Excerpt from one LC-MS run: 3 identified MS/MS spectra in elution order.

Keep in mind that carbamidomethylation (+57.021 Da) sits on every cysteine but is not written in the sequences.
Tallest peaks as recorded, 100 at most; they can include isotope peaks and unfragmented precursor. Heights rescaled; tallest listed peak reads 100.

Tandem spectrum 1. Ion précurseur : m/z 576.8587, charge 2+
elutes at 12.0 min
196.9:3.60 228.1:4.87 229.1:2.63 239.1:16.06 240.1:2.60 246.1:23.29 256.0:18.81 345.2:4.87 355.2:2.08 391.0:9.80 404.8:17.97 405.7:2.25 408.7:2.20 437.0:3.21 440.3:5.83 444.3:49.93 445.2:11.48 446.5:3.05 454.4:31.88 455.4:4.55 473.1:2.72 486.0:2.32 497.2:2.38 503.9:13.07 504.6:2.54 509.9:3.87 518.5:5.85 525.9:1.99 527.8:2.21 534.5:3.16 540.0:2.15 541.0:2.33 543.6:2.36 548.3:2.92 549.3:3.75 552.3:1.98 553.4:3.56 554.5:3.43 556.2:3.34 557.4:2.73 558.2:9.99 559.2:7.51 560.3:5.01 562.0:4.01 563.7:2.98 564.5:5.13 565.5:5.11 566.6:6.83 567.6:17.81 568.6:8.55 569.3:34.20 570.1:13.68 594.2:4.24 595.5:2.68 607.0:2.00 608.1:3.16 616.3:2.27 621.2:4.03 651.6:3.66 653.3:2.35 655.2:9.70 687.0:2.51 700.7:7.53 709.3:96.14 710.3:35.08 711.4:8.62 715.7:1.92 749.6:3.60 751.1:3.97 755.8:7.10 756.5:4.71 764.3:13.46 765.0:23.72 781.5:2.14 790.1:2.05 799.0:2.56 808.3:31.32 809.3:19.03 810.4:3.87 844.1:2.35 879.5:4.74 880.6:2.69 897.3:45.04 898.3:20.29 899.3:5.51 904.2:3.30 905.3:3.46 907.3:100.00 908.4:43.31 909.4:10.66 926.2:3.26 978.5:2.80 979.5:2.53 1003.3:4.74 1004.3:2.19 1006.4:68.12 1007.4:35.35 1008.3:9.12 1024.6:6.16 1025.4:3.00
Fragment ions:
m/z 246.1: y2
m/z 345.2: y3
m/z 444.3: y4
m/z 897.3: y8
m/z 256.0: b2
m/z 594.2: b5
m/z 709.3: b6
m/z 808.3: b7
m/z 404.8: b7^2
m/z 907.3: b8
m/z 454.4: b8^2
m/z 1006.4: b9
m/z 503.9: b9^2
m/z 239.1: b2-17
m/z 567.6: parent-18^2
m/z 445.2: y4+i
m/z 710.3: b6+i
m/z 809.3: b7+i
m/z 898.3: y8+i
m/z 908.4: b8+i
m/z 1007.4: b9+i
Shortlist:
1. VRPLQDVVVK [near certain, 99%]
PTMs: none | Elemental formula: C52H93N15O14 | Theoretical neutral mass: 1151.7026 Da | Precursor neutral mass: 1151.703 Da

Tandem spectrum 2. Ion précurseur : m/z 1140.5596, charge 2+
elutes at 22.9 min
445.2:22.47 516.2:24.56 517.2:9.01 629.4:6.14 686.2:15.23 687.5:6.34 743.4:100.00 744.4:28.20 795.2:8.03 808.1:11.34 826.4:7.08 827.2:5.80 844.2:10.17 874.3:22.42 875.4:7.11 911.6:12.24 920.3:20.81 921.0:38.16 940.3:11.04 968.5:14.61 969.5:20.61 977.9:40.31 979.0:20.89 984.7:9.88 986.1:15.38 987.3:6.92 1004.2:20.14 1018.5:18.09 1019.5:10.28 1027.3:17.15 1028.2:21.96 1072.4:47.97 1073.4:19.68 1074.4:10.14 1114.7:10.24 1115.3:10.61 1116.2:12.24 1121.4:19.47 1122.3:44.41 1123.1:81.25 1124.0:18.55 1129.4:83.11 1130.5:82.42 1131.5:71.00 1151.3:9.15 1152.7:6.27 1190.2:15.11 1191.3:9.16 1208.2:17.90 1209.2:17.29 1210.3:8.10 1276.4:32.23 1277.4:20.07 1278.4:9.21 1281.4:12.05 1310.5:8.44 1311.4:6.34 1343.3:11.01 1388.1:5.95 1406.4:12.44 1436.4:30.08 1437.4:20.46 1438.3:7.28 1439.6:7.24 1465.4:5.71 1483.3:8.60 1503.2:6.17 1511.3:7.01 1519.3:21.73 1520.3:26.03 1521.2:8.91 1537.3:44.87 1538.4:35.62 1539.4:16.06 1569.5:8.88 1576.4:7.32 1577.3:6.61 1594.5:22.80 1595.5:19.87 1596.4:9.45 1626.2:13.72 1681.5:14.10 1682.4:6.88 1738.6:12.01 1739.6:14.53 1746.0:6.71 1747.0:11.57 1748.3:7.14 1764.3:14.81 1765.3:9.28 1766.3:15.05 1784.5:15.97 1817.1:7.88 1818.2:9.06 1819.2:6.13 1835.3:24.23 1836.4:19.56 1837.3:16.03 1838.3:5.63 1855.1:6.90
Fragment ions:
m/z 445.2: y4
m/z 516.2: y5
m/z 629.4: y6
m/z 874.3: y9
m/z 1072.4: y11
m/z 1129.4: y12
m/z 1276.4: y13
m/z 1436.4: y14
m/z 1681.5: y17
m/z 1738.6: y18
m/z 920.3: y19^2
m/z 977.9: y20^2
m/z 1027.3: y21^2
m/z 844.2: b9
m/z 1004.2: b10
m/z 1151.3: b11
m/z 1406.4: b14
m/z 826.4: b9-18
m/z 827.2: b9-17
m/z 686.2: y7 or b7
m/z 743.4: y8 or b8
m/z 1537.3: y15 or b15
m/z 1594.5: b16 or y16
m/z 517.2: y5+i
m/z 875.4: y9+i
m/z 1073.4: y11+i
m/z 1277.4: y13+i
m/z 1437.4: y14+i
m/z 1682.4: y17+i
m/z 1739.6: y18+i
Shortlist:
1. ILVDTGSGTCFGPTMGGLAGNVR [near certain, 99%]
PTMs: only the fixed ones | Elemental formula: C96H158N28O32S2 | Theoretical neutral mass: 2279.1038 Da | Precursor neutral mass: 2279.105 Da

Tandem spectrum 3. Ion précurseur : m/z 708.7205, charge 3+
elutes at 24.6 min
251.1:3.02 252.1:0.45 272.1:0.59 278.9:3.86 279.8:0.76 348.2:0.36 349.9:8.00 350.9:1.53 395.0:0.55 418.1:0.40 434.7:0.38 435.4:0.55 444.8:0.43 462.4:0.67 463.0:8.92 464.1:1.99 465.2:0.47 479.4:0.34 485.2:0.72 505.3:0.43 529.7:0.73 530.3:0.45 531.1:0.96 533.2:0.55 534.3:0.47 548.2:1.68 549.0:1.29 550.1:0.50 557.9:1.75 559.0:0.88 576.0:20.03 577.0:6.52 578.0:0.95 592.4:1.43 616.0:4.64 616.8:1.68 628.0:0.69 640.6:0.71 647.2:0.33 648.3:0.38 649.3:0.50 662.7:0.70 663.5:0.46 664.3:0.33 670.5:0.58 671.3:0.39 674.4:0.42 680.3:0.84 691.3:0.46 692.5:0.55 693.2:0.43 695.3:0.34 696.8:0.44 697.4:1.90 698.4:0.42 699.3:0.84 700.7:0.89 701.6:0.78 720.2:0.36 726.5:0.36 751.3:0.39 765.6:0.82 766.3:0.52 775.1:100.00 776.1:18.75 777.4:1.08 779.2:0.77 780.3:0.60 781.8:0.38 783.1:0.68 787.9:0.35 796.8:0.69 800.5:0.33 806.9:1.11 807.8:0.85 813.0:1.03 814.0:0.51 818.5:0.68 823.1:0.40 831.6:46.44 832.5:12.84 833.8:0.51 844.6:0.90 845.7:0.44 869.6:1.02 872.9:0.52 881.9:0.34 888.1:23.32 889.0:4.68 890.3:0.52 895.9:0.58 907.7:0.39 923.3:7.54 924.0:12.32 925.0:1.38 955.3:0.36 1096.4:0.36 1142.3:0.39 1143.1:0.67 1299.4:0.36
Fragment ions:
m/z 775.1: y14^2
m/z 831.6: y15^2
m/z 888.1: y16^2
m/z 924.0: y17^2
m/z 616.0: y17^3
m/z 278.9: b2
m/z 349.9: b3
m/z 463.0: b4
m/z 576.0: b5
m/z 251.1: a2
m/z 350.9: b3+i
m/z 464.1: b4+i
m/z 577.0: b5+i
Shortlist:
1. DYALLPQNLSTEHLALGIR [very likely, 90%]
PTMs: none | Elemental formula: C95H154N26O29 | Theoretical neutral mass: 2123.1375 Da | Precursor neutral mass: 2123.140 Da

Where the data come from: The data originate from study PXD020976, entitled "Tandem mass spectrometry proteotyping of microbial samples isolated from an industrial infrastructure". Microbial isolates from water of two industrial radionuclide storage pools were cultured and identified by tandem mass spectrometry proteotyping (phylopeptidomics). Each isolate proteome was analysed to determine its taxonomy, with no experimental comparison between conditions. Peptides were produced with trypsin as the protease. Run on LTQ Orbitrap. Fragment m/z values are accurate only to about 0.5.